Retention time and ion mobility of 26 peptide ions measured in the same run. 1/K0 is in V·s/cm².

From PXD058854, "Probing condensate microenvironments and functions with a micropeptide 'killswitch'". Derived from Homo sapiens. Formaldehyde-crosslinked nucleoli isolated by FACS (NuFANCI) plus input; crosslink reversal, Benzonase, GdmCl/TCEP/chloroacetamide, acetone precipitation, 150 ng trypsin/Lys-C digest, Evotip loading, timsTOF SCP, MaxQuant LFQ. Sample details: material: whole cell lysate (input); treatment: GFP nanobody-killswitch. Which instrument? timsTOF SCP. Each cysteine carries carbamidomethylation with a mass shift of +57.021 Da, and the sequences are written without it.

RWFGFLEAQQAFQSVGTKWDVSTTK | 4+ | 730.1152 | 52.8 min | 0.937
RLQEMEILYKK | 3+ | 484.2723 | 27.2 min | 0.769
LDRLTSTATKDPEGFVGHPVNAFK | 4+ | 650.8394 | 32.6 min | 0.975
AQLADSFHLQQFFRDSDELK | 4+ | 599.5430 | 47.1 min | 0.898
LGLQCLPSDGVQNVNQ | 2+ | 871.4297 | 38.3 min | 1.086
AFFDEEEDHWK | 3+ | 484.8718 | 32.2 min | 0.760
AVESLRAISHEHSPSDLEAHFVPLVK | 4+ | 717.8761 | 38.8 min | 1.015
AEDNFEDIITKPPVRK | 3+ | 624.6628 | 33.2 min | 0.842
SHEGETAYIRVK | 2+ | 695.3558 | 16.3 min | 1.018
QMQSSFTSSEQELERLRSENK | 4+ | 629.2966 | 32.6 min | 0.862
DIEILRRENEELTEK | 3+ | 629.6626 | 30.7 min | 0.868
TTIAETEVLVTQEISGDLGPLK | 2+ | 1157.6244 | 59.6 min | 1.281
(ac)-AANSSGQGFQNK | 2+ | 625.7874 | 14.5 min | 0.945
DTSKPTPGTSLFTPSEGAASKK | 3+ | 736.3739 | 25.7 min | 1.013
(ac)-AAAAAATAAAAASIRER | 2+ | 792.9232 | 41.1 min | 1.165
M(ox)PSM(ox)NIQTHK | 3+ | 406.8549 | 20.9 min | 0.704
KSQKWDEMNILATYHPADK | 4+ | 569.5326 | 34.4 min | 0.853
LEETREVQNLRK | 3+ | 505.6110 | 15.6 min | 0.774
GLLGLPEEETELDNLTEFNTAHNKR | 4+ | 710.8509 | 48.0 min | 0.926
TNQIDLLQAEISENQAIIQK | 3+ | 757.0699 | 48.8 min | 0.988
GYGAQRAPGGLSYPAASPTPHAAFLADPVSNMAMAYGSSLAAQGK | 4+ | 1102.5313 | 50.5 min | 1.142
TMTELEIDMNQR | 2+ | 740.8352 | 34.4 min | 1.000
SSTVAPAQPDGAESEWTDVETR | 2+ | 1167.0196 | 32.0 min | 1.238
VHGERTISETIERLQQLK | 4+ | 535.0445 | 37.0 min | 0.853
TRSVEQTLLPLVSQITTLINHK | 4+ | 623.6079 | 62.4 min | 0.885
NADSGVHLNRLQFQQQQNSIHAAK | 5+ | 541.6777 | 25.8 min | 0.871